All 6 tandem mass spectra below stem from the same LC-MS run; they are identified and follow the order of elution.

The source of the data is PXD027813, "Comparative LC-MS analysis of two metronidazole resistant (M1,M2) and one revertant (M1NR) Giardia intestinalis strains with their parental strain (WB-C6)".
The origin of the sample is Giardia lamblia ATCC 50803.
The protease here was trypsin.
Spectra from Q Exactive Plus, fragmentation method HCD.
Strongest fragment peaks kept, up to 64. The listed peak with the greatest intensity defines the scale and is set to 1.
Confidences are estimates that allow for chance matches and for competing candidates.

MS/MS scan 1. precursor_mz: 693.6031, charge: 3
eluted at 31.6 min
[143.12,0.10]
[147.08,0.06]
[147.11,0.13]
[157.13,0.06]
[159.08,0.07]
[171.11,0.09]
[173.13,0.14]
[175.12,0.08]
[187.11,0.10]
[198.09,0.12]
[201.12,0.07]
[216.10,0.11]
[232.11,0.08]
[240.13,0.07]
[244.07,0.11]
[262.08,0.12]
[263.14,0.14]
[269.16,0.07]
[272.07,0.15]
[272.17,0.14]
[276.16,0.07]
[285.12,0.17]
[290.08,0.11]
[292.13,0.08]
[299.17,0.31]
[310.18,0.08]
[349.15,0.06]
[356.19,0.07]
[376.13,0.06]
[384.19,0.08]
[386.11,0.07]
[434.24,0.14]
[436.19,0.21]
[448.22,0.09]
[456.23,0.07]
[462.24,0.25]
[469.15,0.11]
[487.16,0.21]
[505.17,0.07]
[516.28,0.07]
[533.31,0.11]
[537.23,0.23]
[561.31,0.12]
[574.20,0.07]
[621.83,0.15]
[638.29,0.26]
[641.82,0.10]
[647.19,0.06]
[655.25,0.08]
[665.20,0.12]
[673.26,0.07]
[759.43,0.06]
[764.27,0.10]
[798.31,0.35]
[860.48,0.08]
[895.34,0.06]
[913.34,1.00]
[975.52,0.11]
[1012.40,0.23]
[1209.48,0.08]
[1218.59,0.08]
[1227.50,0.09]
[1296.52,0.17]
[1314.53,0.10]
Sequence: EC[Carbamidomethyl]NTC[Carbamidomethyl]VSGGTVDC[Carbamidomethyl]TTC[Carbamidomethyl]EK picked at isotope +1, probability 99%
Matched peaks:
[143.12,0.10] <?>
[147.08,0.06] <?>
[147.11,0.13] <y1>
[157.13,0.06] <?>
[159.08,0.07] <int. GT>
[171.11,0.09] <?>
[173.13,0.14] <int. TV-CO>
[175.12,0.08] <?>
[187.11,0.10] <int. VS>
[198.09,0.12] <int. NT-H2O>
[201.12,0.07] <int. TV>
[216.10,0.11] <int. NT>
[232.11,0.08] <?>
[240.13,0.07] <?>
[244.07,0.11] <?>
[262.08,0.12] <a2>
[263.14,0.14] <?>
[269.16,0.07] <?>
[272.07,0.15] <b2-H2O>
[272.17,0.14] <?>
[276.16,0.07] <y2>
[285.12,0.17] <?>
[290.08,0.11] <b2>
[292.13,0.08] <?>
[299.17,0.31] <?>
[310.18,0.08] <?>
[349.15,0.06] <?>
[356.19,0.07] <?>
[376.13,0.06] <a3>
[384.19,0.08] <?>
[386.11,0.07] <b3-H2O>
[434.24,0.14] <?>
[436.19,0.21] <y3>
[448.22,0.09] <?>
[456.23,0.07] <?>
[462.24,0.25] <?>
[469.15,0.11] <?>
[487.16,0.21] <b4-H2O>
[505.17,0.07] <b4>
[516.28,0.07] <?>
[533.31,0.11] <?>
[537.23,0.23] <y4>
[561.31,0.12] <?>
[574.20,0.07] <?>
[621.83,0.15] <?>
[638.29,0.26] <y5>
[641.82,0.10] <?>
[647.19,0.06] <b5-H2O>
[655.25,0.08] <?>
[665.20,0.12] <b5>
[673.26,0.07] <?>
[759.43,0.06] <?>
[764.27,0.10] <b6>
[798.31,0.35] <y6>
[860.48,0.08] <?>
[895.34,0.06] <y7-H2O>
[913.34,1.00] <y7>
[975.52,0.11] <?>
[1012.40,0.23] <y8>
[1209.48,0.08] <y11-H2O>
[1218.59,0.08] <?>
[1227.50,0.09] <y11>
[1296.52,0.17] <y12-H2O>
[1314.53,0.10] <y12>

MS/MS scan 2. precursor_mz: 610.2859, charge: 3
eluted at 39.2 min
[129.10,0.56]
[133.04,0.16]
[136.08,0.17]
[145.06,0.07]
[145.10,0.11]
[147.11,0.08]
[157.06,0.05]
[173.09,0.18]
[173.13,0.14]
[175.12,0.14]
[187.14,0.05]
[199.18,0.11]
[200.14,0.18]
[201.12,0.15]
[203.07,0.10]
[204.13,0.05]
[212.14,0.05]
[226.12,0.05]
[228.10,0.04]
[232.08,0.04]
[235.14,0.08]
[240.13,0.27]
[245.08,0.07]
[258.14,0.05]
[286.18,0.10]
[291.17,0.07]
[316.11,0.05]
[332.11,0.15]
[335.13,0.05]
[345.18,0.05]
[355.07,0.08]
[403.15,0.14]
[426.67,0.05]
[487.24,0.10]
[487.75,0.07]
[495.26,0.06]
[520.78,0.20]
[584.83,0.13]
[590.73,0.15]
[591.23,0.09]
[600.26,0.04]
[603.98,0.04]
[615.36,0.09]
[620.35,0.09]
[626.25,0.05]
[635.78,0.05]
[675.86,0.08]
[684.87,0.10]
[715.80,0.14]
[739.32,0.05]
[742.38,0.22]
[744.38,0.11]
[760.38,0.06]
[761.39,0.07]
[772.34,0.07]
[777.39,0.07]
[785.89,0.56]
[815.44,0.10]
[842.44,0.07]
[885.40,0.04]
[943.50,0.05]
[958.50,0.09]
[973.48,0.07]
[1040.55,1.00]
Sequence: TALIC[Carbamidomethyl]AAQN[Deamidated]GHQEC[Carbamidomethyl]VR, probability 85%; other, probability 15%
Matched peaks:
[129.10,0.56] <?>
[133.04,0.16] <Imm-C(cam)>
[136.08,0.17] <?>
[145.06,0.07] <?>
[145.10,0.11] <a2>
[147.11,0.08] <?>
[157.06,0.05] <?>
[173.09,0.18] <b2>
[173.13,0.14] <?>
[175.12,0.14] <y1>
[187.14,0.05] <?>
[199.18,0.11] <?>
[200.14,0.18] <?>
[201.12,0.15] <?>
[203.07,0.10] <?>
[204.13,0.05] <?>
[212.14,0.05] <?>
[226.12,0.05] <?>
[228.10,0.04] <?>
[232.08,0.04] <?>
[235.14,0.08] <?>
[240.13,0.27] <?>
[245.08,0.07] <?>
[258.14,0.05] <?>
[286.18,0.10] <b3>
[291.17,0.07] <?>
[316.11,0.05] <?>
[332.11,0.15] <?>
[335.13,0.05] <?>
[345.18,0.05] <?>
[355.07,0.08] <?>
[403.15,0.14] <?>
[426.67,0.05] <?>
[487.24,0.10] <?>
[487.75,0.07] <?>
[495.26,0.06] <?>
[520.78,0.20] <?>
[584.83,0.13] <?>
[590.73,0.15] <?>
[591.23,0.09] <?>
[600.26,0.04] <y10++>
[603.98,0.04] <?>
[615.36,0.09] <?>
[620.35,0.09] <?>
[626.25,0.05] <?>
[635.78,0.05] <y11++>
[675.86,0.08] <?>
[684.87,0.10] <?>
[715.80,0.14] <y12++>
[739.32,0.05] <?>
[742.38,0.22] <?>
[744.38,0.11] <?>
[760.38,0.06] <?>
[761.39,0.07] <?>
[772.34,0.07] <y13++>
[777.39,0.07] <?>
[785.89,0.56] <?>
[815.44,0.10] <?>
[842.44,0.07] <?>
[885.40,0.04] <y7>
[943.50,0.05] <?>
[958.50,0.09] <?>
[973.48,0.07] <?>
[1040.55,1.00] <?>

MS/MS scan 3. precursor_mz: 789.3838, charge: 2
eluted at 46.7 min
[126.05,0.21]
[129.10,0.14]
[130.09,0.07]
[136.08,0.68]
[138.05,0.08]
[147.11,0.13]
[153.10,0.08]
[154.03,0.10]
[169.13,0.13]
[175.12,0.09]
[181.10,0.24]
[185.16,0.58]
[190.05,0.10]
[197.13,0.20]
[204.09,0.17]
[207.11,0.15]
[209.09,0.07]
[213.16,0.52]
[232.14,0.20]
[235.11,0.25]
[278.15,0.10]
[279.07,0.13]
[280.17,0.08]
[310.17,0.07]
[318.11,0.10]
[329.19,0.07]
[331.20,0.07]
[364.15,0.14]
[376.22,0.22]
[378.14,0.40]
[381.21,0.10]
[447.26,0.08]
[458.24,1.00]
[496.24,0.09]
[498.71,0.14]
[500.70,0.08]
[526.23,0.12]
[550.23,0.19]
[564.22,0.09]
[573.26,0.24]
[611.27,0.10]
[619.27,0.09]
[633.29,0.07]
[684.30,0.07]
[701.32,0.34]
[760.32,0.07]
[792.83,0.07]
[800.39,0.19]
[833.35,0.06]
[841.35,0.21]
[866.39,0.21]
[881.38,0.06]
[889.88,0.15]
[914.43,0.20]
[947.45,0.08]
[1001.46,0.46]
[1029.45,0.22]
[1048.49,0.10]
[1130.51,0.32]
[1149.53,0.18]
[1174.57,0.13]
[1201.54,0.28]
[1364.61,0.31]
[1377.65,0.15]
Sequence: LVYAESNVQDPEGR picked at isotope +1, probability 99%
Matched peaks:
[126.05,0.21] <?>
[129.10,0.14] <?>
[130.09,0.07] <?>
[136.08,0.68] <Imm-Y>
[138.05,0.08] <?>
[147.11,0.13] <?>
[153.10,0.08] <?>
[154.03,0.10] <?>
[169.13,0.13] <?>
[175.12,0.09] <y1>
[181.10,0.24] <?>
[185.16,0.58] <a2>
[190.05,0.10] <?>
[197.13,0.20] <?>
[204.09,0.17] <?>
[207.11,0.15] <int. YA-CO>
[209.09,0.07] <?>
[213.16,0.52] <b2>
[232.14,0.20] <y2>
[235.11,0.25] <int. YA>
[278.15,0.10] <?>
[279.07,0.13] <?>
[280.17,0.08] <?>
[310.17,0.07] <?>
[318.11,0.10] <?>
[329.19,0.07] <?>
[331.20,0.07] <?>
[364.15,0.14] <int. YAE>
[376.22,0.22] <b3>
[378.14,0.40] <?>
[381.21,0.10] <?>
[447.26,0.08] <b4>
[458.24,1.00] <y4>
[496.24,0.09] <?>
[498.71,0.14] <?>
[500.70,0.08] <?>
[526.23,0.12] <?>
[550.23,0.19] <?>
[564.22,0.09] <?>
[573.26,0.24] <y5>
[611.27,0.10] <?>
[619.27,0.09] <?>
[633.29,0.07] <?>
[684.30,0.07] <y6-NH3>
[701.32,0.34] <y6>
[760.32,0.07] <?>
[792.83,0.07] <?>
[800.39,0.19] <y7>
[833.35,0.06] <?>
[841.35,0.21] <?>
[866.39,0.21] <?>
[881.38,0.06] <?>
[889.88,0.15] <?>
[914.43,0.20] <y8>
[947.45,0.08] <?>
[1001.46,0.46] <y9>
[1029.45,0.22] <?>
[1048.49,0.10] <?>
[1130.51,0.32] <y10>
[1149.53,0.18] <?>
[1174.57,0.13] <?>
[1201.54,0.28] <y11>
[1364.61,0.31] <y12>
[1377.65,0.15] <?>

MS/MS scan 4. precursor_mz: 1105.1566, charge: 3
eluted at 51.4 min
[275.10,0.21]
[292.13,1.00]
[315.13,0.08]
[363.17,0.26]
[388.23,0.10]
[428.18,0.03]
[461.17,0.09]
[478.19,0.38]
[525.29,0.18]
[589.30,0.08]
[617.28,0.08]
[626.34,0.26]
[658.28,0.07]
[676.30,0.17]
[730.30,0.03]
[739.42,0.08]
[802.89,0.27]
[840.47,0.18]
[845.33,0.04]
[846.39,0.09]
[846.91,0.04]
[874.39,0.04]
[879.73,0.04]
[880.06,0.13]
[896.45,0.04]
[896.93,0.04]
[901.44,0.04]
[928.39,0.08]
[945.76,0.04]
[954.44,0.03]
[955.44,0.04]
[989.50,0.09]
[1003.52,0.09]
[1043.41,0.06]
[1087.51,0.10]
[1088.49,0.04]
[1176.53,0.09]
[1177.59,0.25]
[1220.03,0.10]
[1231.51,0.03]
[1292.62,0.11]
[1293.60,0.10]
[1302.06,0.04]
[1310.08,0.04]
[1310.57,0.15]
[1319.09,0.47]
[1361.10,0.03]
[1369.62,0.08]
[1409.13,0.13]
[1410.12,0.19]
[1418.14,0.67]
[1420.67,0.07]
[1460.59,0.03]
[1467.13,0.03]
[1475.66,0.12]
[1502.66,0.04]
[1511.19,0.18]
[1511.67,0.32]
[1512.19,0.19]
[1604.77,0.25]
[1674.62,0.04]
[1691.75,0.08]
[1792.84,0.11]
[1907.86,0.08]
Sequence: YQADPTPTSSQNDDTSPSQDSSYTLTHNVR picked at isotope +1, probability 99%
Matched peaks:
[275.10,0.21] <b2-NH3>
[292.13,1.00] <b2>
[315.13,0.08] <int. QAD>
[363.17,0.26] <b3>
[388.23,0.10] <y3>
[428.18,0.03] <int. PSQD>
[461.17,0.09] <b4-NH3>
[478.19,0.38] <b4>
[525.29,0.18] <y4>
[589.30,0.08] <y10++>
[617.28,0.08] <?>
[626.34,0.26] <y5>
[658.28,0.07] <b6-H2O>
[676.30,0.17] <b6>
[730.30,0.03] <?>
[739.42,0.08] <y6>
[802.89,0.27] <y14++>
[840.47,0.18] <y7>
[845.33,0.04] <?>
[846.39,0.09] <y15++>
[846.91,0.04] <?>
[874.39,0.04] <b8>
[879.73,0.04] <?>
[880.06,0.13] <?>
[896.45,0.04] <?>
[896.93,0.04] <y16++>
[901.44,0.04] <?>
[928.39,0.08] <?>
[945.76,0.04] <?>
[954.44,0.03] <y17++>
[955.44,0.04] <?>
[989.50,0.09] <?>
[1003.52,0.09] <y8>
[1043.41,0.06] <?>
[1087.51,0.10] <?>
[1088.49,0.04] <?>
[1176.53,0.09] <b11>
[1177.59,0.25] <y10>
[1220.03,0.10] <y22++>
[1231.51,0.03] <?>
[1292.62,0.11] <y11>
[1293.60,0.10] <?>
[1302.06,0.04] <?>
[1310.08,0.04] <y24-H2O++>
[1310.57,0.15] <y24-NH3++>
[1319.09,0.47] <y24++>
[1361.10,0.03] <y25-NH3++>
[1369.62,0.08] <y25++>
[1409.13,0.13] <y26-H2O++>
[1410.12,0.19] <?>
[1418.14,0.67] <y26++>
[1420.67,0.07] <y12>
[1460.59,0.03] <?>
[1467.13,0.03] <y27-NH3++>
[1475.66,0.12] <y27++>
[1502.66,0.04] <y28-NH3++>
[1511.19,0.18] <y28++>
[1511.67,0.32] <?>
[1512.19,0.19] <?>
[1604.77,0.25] <y14>
[1674.62,0.04] <?>
[1691.75,0.08] <?>
[1792.84,0.11] <y16>
[1907.86,0.08] <y17>

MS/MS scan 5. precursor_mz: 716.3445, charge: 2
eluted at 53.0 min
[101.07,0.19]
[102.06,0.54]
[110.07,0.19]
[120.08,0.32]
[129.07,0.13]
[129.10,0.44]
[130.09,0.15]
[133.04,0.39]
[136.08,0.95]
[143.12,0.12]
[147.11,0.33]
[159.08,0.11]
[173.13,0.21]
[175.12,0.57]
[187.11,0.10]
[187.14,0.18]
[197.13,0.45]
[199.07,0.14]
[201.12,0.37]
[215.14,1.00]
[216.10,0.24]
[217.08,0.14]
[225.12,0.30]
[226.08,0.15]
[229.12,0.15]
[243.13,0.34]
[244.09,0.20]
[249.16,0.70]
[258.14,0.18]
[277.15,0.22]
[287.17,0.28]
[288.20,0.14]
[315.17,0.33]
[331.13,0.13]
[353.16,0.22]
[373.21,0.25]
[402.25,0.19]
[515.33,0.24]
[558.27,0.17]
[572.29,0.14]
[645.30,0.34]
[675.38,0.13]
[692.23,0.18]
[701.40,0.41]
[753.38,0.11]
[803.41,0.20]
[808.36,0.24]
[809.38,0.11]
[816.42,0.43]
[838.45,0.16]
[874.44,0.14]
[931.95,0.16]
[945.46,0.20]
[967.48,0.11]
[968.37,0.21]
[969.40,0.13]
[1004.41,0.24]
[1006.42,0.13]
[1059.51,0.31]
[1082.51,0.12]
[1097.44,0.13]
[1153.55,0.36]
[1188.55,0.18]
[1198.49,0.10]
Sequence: ELENEDGELNIR picked at isotope +1, probability 99%
Matched peaks:
[101.07,0.19] <?>
[102.06,0.54] <a1>
[110.07,0.19] <?>
[120.08,0.32] <?>
[129.07,0.13] <?>
[129.10,0.44] <?>
[130.09,0.15] <?>
[133.04,0.39] <?>
[136.08,0.95] <?>
[143.12,0.12] <?>
[147.11,0.33] <?>
[159.08,0.11] <?>
[173.13,0.21] <?>
[175.12,0.57] <y1>
[187.11,0.10] <?>
[187.14,0.18] <?>
[197.13,0.45] <?>
[199.07,0.14] <?>
[201.12,0.37] <?>
[215.14,1.00] <a2>
[216.10,0.24] <?>
[217.08,0.14] <?>
[225.12,0.30] <b2-H2O>
[226.08,0.15] <?>
[229.12,0.15] <?>
[243.13,0.34] <b2>
[244.09,0.20] <?>
[249.16,0.70] <?>
[258.14,0.18] <?>
[277.15,0.22] <?>
[287.17,0.28] <?>
[288.20,0.14] <y2>
[315.17,0.33] <?>
[331.13,0.13] <?>
[353.16,0.22] <?>
[373.21,0.25] <?>
[402.25,0.19] <y3>
[515.33,0.24] <y4>
[558.27,0.17] <?>
[572.29,0.14] <?>
[645.30,0.34] <?>
[675.38,0.13] <?>
[692.23,0.18] <?>
[701.40,0.41] <y6>
[753.38,0.11] <?>
[803.41,0.20] <?>
[808.36,0.24] <?>
[809.38,0.11] <?>
[816.42,0.43] <y7>
[838.45,0.16] <?>
[874.44,0.14] <?>
[931.95,0.16] <?>
[945.46,0.20] <y8>
[967.48,0.11] <?>
[968.37,0.21] <?>
[969.40,0.13] <?>
[1004.41,0.24] <?>
[1006.42,0.13] <?>
[1059.51,0.31] <y9>
[1082.51,0.12] <?>
[1097.44,0.13] <?>
[1153.55,0.36] <?>
[1188.55,0.18] <y10>
[1198.49,0.10] <?>

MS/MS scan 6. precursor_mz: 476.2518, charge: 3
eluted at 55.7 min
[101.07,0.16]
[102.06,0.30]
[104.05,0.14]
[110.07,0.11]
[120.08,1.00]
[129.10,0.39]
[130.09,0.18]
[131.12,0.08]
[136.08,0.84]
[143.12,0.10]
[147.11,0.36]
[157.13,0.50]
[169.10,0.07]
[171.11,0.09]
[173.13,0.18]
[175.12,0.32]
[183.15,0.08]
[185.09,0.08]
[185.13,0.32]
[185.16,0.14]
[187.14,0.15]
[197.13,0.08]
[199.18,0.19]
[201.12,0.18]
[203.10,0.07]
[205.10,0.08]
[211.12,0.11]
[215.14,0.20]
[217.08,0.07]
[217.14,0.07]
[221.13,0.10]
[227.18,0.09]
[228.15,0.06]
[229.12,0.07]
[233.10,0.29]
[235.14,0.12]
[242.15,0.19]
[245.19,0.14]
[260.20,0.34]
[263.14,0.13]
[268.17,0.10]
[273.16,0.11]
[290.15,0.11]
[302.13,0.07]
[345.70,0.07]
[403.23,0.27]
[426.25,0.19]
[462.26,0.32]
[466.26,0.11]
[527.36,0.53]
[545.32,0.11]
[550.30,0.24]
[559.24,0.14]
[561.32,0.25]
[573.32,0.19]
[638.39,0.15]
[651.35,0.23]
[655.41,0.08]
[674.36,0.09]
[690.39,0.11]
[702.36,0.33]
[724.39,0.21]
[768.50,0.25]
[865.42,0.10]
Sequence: ARPTFEYVSDLK picked at isotope +1, probability 99%
Matched peaks:
[101.07,0.16] <?>
[102.06,0.30] <Imm-E>
[104.05,0.14] <?>
[110.07,0.11] <?>
[120.08,1.00] <Imm-F>
[129.10,0.39] <y1-H2O>
[130.09,0.18] <y1-NH3>
[131.12,0.08] <?>
[136.08,0.84] <Imm-Y>
[143.12,0.10] <?>
[147.11,0.36] <y1>
[157.13,0.50] <?>
[169.10,0.07] <?>
[171.11,0.09] <?>
[173.13,0.18] <?>
[175.12,0.32] <?>
[183.15,0.08] <?>
[185.09,0.08] <?>
[185.13,0.32] <?>
[185.16,0.14] <?>
[187.14,0.15] <?>
[197.13,0.08] <?>
[199.18,0.19] <?>
[201.12,0.18] <?>
[203.10,0.07] <?>
[205.10,0.08] <?>
[211.12,0.11] <b2-NH3>
[215.14,0.20] <?>
[217.08,0.07] <?>
[217.14,0.07] <?>
[221.13,0.10] <?>
[227.18,0.09] <?>
[228.15,0.06] <b2>
[229.12,0.07] <?>
[233.10,0.29] <?>
[235.14,0.12] <?>
[242.15,0.19] <?>
[245.19,0.14] <?>
[260.20,0.34] <y2>
[263.14,0.13] <?>
[268.17,0.10] <?>
[273.16,0.11] <?>
[290.15,0.11] <?>
[302.13,0.07] <int. VSD>
[345.70,0.07] <?>
[403.23,0.27] <?>
[426.25,0.19] <b4>
[462.26,0.32] <y4>
[466.26,0.11] <?>
[527.36,0.53] <?>
[545.32,0.11] <a5>
[550.30,0.24] <?>
[559.24,0.14] <?>
[561.32,0.25] <y5>
[573.32,0.19] <b5>
[638.39,0.15] <?>
[651.35,0.23] <?>
[655.41,0.08] <?>
[674.36,0.09] <a6>
[690.39,0.11] <?>
[702.36,0.33] <b6>
[724.39,0.21] <y6>
[768.50,0.25] <?>
[865.42,0.10] <b7>